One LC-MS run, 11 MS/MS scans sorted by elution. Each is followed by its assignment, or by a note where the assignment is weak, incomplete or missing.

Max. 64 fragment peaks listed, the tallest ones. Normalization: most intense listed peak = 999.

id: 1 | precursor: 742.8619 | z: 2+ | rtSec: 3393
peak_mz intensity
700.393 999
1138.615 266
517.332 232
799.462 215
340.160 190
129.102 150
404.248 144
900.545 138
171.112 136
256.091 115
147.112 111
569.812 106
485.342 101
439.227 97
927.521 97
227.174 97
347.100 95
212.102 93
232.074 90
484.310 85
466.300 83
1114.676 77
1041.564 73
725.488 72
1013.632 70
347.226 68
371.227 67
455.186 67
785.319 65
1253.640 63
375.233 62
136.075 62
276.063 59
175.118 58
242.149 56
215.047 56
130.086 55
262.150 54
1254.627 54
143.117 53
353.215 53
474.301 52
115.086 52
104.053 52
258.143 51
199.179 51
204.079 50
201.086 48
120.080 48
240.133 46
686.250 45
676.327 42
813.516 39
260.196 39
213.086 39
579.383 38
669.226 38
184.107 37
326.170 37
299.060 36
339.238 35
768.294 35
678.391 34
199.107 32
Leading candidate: AC[Carbamidomethyl]DPNQVPEVISR
Assignment confidence: 0.99
Could also be: none close
Theoretical neutral mass: 1483.7089 Da
Intensity explained: 53%
Protein's organism: Sparus aurata
Measured neutral mass: 1483.709 Da
Order not shown by the fragments: A1-C2, P8-E9
Peak labels:
175.12,y1 +R
262.15,y2 +S
375.23,y3 +I
474.30,y4 +V
700.39,y6 +PE
799.46,y7 +V
927.52,y8 +Q
1041.56,y9 +N
1138.62,y10 +P
569.81,y10^2
1253.64,y11 +D
232.07,b2 +AC[Carbamidomethyl]
347.10,b3 +D
686.25,b6 +PNQ
785.32,b7 +V
669.23,b6-17
768.29,b7-17
204.08,a2
184.11,internal PN-28
212.10,internal PN
213.09,internal DP
276.06,internal C[Carbamidomethyl]D
326.17,internal VPE
340.16,internal PNQ
439.23,internal PNQV
455.19,internal DPNQ

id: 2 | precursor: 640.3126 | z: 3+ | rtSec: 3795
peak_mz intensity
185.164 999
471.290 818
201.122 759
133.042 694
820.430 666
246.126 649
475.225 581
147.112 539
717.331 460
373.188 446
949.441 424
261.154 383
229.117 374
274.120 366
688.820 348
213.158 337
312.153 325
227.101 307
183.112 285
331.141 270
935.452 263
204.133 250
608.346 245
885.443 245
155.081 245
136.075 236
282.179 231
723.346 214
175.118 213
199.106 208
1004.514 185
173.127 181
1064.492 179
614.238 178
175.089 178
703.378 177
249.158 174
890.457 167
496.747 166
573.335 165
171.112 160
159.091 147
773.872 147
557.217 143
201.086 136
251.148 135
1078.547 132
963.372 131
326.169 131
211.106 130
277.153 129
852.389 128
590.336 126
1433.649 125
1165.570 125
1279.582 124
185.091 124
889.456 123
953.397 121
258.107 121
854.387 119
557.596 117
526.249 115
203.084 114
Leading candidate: VLC[Carbamidomethyl]LGPSQEDPDHPINK
Assignment confidence: 0.90
Could also be: none close
Theoretical neutral mass: 1917.9255 Da
Intensity explained: 42%
Protein's organism: Sparus aurata
Measured neutral mass: 1917.916 Da
Order not shown by the fragments: V1-L2, S7-Q8, P11-D12, P14-I15
Peak labels:
147.11,y1 +K
261.15,y2 +N
471.29,y4 +PI
608.35,y5 +H
820.43,y7 +PD
935.45,y8 +D
1064.49,y9 +E
1279.58,y11 +SQ
688.82,y12^2 +P
1433.65,y13 +G
717.33,y13^2
773.87,y14^2 +L
213.16,b2 +VL
373.19,b3 +C[Carbamidomethyl]
185.16,a2
331.14,internal C[Carbamidomethyl]LG
557.22,internal PSQED
133.04,Imm-C(cam)

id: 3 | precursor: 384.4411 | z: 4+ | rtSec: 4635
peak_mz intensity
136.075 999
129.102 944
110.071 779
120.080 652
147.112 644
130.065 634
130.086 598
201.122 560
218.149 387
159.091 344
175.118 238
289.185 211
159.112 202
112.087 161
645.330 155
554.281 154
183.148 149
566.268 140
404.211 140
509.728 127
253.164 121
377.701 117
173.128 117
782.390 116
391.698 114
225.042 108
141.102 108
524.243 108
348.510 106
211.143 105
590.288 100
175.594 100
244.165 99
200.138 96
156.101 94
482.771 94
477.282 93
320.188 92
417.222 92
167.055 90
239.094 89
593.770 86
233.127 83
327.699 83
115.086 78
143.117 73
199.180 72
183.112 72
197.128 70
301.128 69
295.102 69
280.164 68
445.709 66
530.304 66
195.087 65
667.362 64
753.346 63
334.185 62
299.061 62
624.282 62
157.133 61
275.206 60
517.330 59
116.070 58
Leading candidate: DIRPYHYWDAAK
Assignment confidence: 0.99
Could also be: none close
Theoretical neutral mass: 1533.7365 Da
Intensity explained: 59%
Protein's organism: Sparus aurata
Measured neutral mass: 1533.735 Da
Order not shown by the fragments: D1-Y5
Peak labels:
147.11,y1 +K
218.15,y2 +A
289.19,y3 +A
404.21,y4 +D
590.29,y5 +W
753.35,y6 +Y
445.71,y7^2 +H
645.33,b5
782.39,b6 +H
391.70,b6^2
566.27,b8^2 +YW
129.10,y1-18
130.09,y1-17
200.14,y2-18
233.13,b4-17^2
201.12,a2
301.13,internal YH
417.22,internal RPY
530.30,internal IRPY
554.28,internal RPYH
110.07,Imm-H
112.09,Imm-R-17
136.08,Imm-Y
159.09,Imm-W

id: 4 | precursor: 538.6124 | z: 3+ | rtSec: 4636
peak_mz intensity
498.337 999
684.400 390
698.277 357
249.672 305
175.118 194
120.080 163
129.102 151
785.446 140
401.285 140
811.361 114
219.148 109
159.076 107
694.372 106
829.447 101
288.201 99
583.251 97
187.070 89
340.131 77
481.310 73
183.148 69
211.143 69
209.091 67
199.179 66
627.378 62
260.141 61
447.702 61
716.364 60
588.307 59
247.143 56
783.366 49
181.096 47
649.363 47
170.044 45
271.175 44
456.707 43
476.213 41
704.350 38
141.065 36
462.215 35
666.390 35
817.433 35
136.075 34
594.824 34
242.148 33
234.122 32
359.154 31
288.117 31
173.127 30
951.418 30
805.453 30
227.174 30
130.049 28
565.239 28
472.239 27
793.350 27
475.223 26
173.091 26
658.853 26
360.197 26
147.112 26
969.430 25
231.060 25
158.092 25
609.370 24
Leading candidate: EPMKDDLTGEPLIR
Assignment confidence: 0.99
Could also be: none close
Theoretical neutral mass: 1612.8131 Da
Intensity explained: 71%
Protein's organism: Sparus aurata
Measured neutral mass: 1612.815 Da
Order not shown by the fragments: E1-L7
Peak labels:
175.12,y1 +R
288.20,y2 +I
401.29,y3 +L
498.34,y4 +P
249.67,y4^2
627.38,y5 +E
684.40,y6 +G
785.45,y7 +T
158.09,y1-17
271.18,y2-17
481.31,y4-17
609.37,y5-18
666.39,y6-18
209.09,b2-18
340.13,b3-18
583.25,b5-18
698.28,b6-18
811.36,b7-18
456.71,b8-18^2
969.43,b9-18
141.07,internal TG-18
159.08,internal TG
183.15,internal PL-28
187.07,internal GE
199.18,internal LI-28
211.14,internal PL
227.17,internal LI
231.06,internal DD
260.14,internal MK
288.12,internal TGE
359.15,internal KDD
472.24,internal KDDL

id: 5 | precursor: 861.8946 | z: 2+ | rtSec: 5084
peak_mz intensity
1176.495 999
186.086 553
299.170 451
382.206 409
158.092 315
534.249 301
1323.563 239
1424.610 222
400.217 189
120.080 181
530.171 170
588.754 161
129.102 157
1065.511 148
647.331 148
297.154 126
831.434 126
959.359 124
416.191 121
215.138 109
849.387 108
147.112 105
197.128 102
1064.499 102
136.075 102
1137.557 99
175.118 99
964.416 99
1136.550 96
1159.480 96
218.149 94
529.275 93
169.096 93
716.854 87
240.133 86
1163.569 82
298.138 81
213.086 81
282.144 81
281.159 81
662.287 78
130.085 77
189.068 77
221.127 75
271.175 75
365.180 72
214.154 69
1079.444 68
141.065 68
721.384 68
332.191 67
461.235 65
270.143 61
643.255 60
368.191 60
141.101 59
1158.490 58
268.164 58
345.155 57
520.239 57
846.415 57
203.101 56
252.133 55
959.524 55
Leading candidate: NALTFPDDSDISNDAK
Assignment confidence: 0.99
Could also be: none close
Theoretical neutral mass: 1721.7744 Da
Intensity explained: 69%
Protein's organism: Sparus aurata
Measured neutral mass: 1721.775 Da
Order not shown by the fragments: N1-A2, S9-D10, S12-D14
Peak labels:
147.11,y1 +K
218.15,y2 +A
534.25,y5 +SND
647.33,y6 +I
849.39,y8 +SD
964.42,y9 +D
1079.44,y10 +D
1176.50,y11 +P
588.75,y11^2
1323.56,y12 +F
662.29,y12^2
1424.61,y13 +T
186.09,b2 +NA
299.17,b3 +L
400.22,b4 +T
129.10,y1-18
130.09,y1-17
416.19,y8-18^2
1158.49,y11-18
281.16,b3-18
282.14,b3-17
382.21,b4-18
529.28,b5-18
158.09,a2
271.18,a3
197.13,internal LT-18
213.09,internal PD
215.14,internal LT
530.17,internal PDDSD
643.26,internal PDDSDI
120.08,Imm-F

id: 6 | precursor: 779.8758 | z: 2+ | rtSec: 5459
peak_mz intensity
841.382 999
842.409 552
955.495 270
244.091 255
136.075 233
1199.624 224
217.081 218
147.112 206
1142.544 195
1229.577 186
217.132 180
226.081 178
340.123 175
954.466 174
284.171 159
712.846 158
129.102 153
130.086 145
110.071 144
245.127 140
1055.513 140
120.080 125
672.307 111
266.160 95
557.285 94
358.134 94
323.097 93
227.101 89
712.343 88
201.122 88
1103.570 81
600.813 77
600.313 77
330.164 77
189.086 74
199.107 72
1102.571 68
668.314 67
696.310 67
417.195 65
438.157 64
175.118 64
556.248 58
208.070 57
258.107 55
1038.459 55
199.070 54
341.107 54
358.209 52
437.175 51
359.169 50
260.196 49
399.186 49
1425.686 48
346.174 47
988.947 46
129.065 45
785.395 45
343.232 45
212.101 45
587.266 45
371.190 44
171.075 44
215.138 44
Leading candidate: TDLSSTLPSMTYSR
Assignment confidence: 0.99
Could also be: none close
Theoretical neutral mass: 1557.7345 Da
Intensity explained: 33%
Protein's organism: Sparus aurata
Measured neutral mass: 1557.737 Da
Order not shown by the fragments: T1-D2, P8-S13
Peak labels:
175.12,y1 +R
841.38,y7
954.47,y8 +L
1055.51,y9 +T
1142.54,y10 +S
1229.58,y11 +S
217.08,b2 +TD
330.16,b3 +L
417.20,b4 +S
199.07,b2-18
399.19,b4-18
587.27,b6-18
189.09,a2
136.08,Imm-Y
Looks chimeric with: ENNPFLGIDC[Carbamidomethyl]LHK (2+, m/z 778.88): y1 147.11, b2 244.09, y2 284.17, b3 358.13, y4 557.29, y5 672.31, y6 785.40, y7 842.41, y8 955.50, y9 1102.57, y10 1199.62

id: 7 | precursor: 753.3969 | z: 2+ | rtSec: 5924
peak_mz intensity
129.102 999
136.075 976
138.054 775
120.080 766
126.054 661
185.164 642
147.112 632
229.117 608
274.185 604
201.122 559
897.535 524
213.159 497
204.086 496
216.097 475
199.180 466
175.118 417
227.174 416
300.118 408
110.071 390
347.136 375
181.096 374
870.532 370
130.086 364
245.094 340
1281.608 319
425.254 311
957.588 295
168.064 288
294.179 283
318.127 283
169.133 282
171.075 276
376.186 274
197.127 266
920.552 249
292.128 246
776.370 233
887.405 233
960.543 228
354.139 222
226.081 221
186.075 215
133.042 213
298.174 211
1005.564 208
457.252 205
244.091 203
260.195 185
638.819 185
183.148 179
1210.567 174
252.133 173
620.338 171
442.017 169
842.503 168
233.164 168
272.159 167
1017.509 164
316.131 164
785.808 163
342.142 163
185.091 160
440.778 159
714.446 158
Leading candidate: VEFLIQTGVDEGAK
Assignment confidence: 0.90
Could also be: none close
Theoretical neutral mass: 1504.7773 Da
Intensity explained: 22%
Protein's organism: Sparus aurata
Measured neutral mass: 1504.779 Da
Order not shown by the fragments: V1-E2, I5-Q6, T7-A13
Peak labels:
147.11,y1 +K
776.37,y8
1017.51,y10 +IQ
229.12,b2 +VE
376.19,b3 +F
129.10,y1-18
130.09,y1-17
887.41,y9-17
201.12,a2
120.08,Imm-F

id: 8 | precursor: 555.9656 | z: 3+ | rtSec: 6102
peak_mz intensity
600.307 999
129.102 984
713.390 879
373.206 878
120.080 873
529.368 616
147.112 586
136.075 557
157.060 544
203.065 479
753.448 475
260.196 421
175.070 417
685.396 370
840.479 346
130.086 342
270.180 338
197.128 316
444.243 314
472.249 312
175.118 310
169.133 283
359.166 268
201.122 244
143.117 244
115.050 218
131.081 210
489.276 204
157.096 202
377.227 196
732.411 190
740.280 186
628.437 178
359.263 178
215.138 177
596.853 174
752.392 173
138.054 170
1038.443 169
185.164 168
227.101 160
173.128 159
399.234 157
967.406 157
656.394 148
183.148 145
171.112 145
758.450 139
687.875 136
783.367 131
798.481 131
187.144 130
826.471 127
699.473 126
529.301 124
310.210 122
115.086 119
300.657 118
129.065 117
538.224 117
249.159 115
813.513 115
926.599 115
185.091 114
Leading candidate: SDDGVHEINAVGLVLK
Assignment confidence: 0.99
Could also be: none close
Theoretical neutral mass: 1664.8733 Da
Intensity explained: 31%
Measured neutral mass: 1664.875 Da
Order not shown by the fragments: S1-D2, D3-V5, H6-E7, G12-L13
Peak labels:
147.11,y1 +K
260.20,y2 +L
359.26,y3 +V
529.37,y5 +GL
628.44,y6 +V
699.47,y7 +A
813.51,y8 +N
926.60,y9 +I
596.85,y11^2 +HE
732.41,y14^2 +DGV
203.07,b2 +SD
740.28,b7
967.41,b9 +IN
1038.44,b10 +A
129.10,y1-18
130.09,y1-17
175.07,a2
270.18,internal VGL

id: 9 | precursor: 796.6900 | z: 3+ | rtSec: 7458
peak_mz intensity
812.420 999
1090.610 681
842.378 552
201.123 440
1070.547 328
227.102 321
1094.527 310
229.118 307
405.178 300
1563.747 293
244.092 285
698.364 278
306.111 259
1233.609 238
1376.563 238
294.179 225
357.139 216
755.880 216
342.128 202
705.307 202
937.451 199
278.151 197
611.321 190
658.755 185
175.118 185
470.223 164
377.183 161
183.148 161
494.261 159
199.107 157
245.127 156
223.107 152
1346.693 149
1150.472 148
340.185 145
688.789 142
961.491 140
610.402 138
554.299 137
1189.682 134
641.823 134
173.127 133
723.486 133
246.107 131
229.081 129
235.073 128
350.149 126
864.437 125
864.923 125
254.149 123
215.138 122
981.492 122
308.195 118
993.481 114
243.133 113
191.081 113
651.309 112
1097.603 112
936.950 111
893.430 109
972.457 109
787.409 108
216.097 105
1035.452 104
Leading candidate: SYDPELPPLPEDIDDDEDSVK
Assignment confidence: 0.60
Could also be: something else, 0.40
Measured neutral mass: 2387.048 Da
Peak labels:
1035.45,y9
1150.47,y10 +D
1376.56,y12 +PE
688.79,y12^2
842.38,y15^2 +PPL
705.31,b6
223.11,a2

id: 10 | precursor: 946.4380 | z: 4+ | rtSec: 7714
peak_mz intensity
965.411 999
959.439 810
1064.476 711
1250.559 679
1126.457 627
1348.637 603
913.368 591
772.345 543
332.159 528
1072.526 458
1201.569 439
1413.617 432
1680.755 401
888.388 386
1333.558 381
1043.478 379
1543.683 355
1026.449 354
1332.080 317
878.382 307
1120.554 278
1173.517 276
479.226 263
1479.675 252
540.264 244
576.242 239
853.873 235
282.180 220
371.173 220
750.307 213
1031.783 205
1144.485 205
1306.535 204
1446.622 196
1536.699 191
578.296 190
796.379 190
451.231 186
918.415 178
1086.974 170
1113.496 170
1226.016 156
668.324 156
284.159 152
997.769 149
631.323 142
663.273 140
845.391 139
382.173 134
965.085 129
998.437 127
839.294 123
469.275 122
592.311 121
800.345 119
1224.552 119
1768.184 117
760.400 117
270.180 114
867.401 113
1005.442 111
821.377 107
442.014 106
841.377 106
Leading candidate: IPAYFVTVNDPSVKPGEDMDGHYWVSGSTEEEAR
Assignment confidence: 0.90
Could also be: none close
Theoretical neutral mass: 3781.7206 Da
Intensity explained: 39%
Protein's organism: Sparus aurata
Measured neutral mass: 3781.723 Da
Order not shown by the fragments: I1-A3, V6-T7, N9-D10, P11-K14, P15-H22, G27-R34
Peak labels:
878.38,y8
965.41,y9 +S
1064.48,y10 +V
1250.56,y11 +W
1413.62,y12 +Y
1126.46,y20^2
1332.08,y24^2
888.39,y24^3
1446.62,y26^2 +ND
997.77,y27^3 +V
1113.50,y30^3 +FVT
282.18,b3 +IPA
592.31,b5 +YF
1120.55,b10
284.16,internal PSV
332.16,internal PAY
382.17,internal AYF
479.23,internal PAYF
578.30,internal PAYFV

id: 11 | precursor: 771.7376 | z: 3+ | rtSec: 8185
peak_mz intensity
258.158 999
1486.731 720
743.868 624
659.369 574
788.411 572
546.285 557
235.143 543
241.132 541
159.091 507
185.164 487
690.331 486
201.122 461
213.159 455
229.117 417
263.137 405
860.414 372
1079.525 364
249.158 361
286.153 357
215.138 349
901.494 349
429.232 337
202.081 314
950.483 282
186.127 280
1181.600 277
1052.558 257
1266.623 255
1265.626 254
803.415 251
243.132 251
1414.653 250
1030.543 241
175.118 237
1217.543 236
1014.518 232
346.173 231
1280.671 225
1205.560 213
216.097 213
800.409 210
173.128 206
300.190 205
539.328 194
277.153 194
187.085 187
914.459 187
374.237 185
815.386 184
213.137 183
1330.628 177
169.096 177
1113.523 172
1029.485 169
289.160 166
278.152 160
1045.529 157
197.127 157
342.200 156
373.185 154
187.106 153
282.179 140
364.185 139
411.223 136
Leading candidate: WVSLVELPALC[Carbamidomethyl]GKPQEEVMK
Assignment confidence: 0.90
Could also be: none close
Theoretical neutral mass: 2312.1909 Da
Intensity explained: 30%
Measured neutral mass: 2312.191 Da
Order not shown by the fragments: W1-V2, V5-E6, P8-L10, G12-K13, P14-V18, M19-K20
Peak labels:
278.15,y2 +MK
860.41,y7
1045.53,y9 +GK
1205.56,y10 +C[Carbamidomethyl]
1486.73,y13 +PAL
743.87,y13^2
800.41,y14^2 +L
914.46,y16^2 +VE
1014.52,y18^2 +SL
286.15,b2 +WV
373.19,b3 +S
258.16,a2
282.18,internal LPA
300.19,internal VSL
342.20,internal LVE
411.22,internal ELPA
429.23,internal SLVE
159.09,Imm-W

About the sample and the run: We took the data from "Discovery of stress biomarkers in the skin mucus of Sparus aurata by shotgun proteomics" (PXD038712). Sampled organism(s): Sparus aurata. Sample details: material: skin mucus; treatment: repeated net-handling. The digesting enzyme was trypsin. The measurements were made on Q Exactive.